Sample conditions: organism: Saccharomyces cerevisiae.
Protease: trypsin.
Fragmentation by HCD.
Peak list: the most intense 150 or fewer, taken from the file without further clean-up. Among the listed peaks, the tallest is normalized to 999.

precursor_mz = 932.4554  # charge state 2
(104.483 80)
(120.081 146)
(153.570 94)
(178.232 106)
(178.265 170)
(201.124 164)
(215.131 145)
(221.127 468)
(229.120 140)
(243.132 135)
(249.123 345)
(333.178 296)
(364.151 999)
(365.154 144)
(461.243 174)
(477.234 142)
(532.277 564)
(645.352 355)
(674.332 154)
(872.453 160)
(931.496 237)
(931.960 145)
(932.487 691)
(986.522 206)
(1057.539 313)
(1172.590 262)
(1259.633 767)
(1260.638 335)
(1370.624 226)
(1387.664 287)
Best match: TFDLQSDANNILAQGEK
Confidence: 99%
Formula: C79H126N22O30 | Theoretical neutral mass: 1862.9010 Da | Matched intensity: 69% | Backbone bonds with an ion: 10 of 16 | Neutral mass: 1862.896 Da | Residues whose order the peaks leave open: T1-F2, D7-A8, N9-I11, G15-K17
Matched peaks: 333.178 y3; 461.243 y4; 532.277 y5; 645.352 y6; 986.522 y9; 1172.590 y11; 1259.633 y12; 1387.664 y13; 249.123 b2; 364.151 b3; 477.234 b4; 221.127 a2; 201.124 internal-DL-CO; 229.120 internal-DL; 120.081 F immonium; 365.154 b3 M+1; 1260.638 y12 M+1